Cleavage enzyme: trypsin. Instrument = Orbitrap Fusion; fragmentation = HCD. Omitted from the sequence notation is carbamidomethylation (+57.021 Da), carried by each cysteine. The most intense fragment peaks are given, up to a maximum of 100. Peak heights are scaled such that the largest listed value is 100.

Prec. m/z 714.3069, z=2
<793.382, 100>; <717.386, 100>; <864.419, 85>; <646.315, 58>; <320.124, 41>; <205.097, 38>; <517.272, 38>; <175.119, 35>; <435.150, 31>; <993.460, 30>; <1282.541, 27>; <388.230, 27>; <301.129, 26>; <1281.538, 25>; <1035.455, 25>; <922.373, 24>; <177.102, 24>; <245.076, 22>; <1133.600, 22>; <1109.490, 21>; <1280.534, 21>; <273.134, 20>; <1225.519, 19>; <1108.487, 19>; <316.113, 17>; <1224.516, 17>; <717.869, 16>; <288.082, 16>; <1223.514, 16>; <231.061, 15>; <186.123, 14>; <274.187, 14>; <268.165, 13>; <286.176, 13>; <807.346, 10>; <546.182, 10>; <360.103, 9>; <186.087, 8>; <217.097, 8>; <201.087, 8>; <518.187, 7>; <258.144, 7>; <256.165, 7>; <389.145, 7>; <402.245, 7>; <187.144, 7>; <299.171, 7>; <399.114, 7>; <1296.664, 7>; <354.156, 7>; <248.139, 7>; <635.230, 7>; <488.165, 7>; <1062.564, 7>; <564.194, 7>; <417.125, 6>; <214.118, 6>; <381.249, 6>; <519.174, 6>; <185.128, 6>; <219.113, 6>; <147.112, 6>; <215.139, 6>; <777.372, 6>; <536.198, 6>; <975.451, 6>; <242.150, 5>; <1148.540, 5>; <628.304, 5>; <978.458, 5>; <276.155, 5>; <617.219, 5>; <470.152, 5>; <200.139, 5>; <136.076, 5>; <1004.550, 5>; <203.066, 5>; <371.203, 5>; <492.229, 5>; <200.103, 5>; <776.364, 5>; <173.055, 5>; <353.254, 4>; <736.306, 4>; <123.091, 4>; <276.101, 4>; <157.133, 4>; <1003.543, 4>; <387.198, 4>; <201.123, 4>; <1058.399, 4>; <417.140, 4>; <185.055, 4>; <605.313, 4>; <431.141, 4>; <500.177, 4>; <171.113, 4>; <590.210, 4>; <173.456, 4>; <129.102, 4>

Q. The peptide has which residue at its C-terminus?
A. Arginine, written R.

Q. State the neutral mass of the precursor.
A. Neutral mass: 1426.599 Da; formula: (m/z − 1.00728) × 2.

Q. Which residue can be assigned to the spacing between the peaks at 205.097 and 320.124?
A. Observed 115.027, residue mass 115.027, matched to aspartate (D).

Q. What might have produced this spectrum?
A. FGDDEAFEENVR (prob. 99%)

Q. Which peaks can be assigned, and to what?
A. 173.06 GD internal | 175.12 y(1) | 177.10 a(2) | 186.12 NV-28 internal | 201.09 EA internal | 203.07 DD-28 internal | 205.10 b(2) | 214.12 NV internal | 219.11 AF internal | 231.06 DD internal | 245.08 DE internal | 274.19 y(2) | 288.08 GDD internal | 316.11 DEA internal | 320.12 b(3) | 360.10 DDE internal | 371.20 y(3)-17 | 388.23 y(3) | 417.13 GDDE internal | 417.14 b(4)-18 | 431.14 DDEA internal | 435.15 b(4) | 517.27 y(4) | 536.20 a(5) | 546.18 b(5)-18 | 564.19 b(5) | 617.22 b(6)-18 | 628.30 y(5)-18 | 635.23 b(6) | 646.32 y(5) | 793.38 y(6) | 864.42 y(7) | 975.45 y(8)-18 | 993.46 y(8) | 1108.49 y(9) | 1109.49 y(9) isotope | 1223.51 y(10) | 1224.52 y(10) isotope | 1225.52 y(10) 2nd isotope | 1280.53 y(11) | 1281.54 y(11) isotope | 1282.54 y(11) 2nd isotope

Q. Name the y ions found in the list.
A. y1, y2, y3, y4, y5, y6, y7, y8, y9, y10 and y11.

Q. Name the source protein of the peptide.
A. Aconitate hydratase A (acnA, P25516), residues 136 to 147.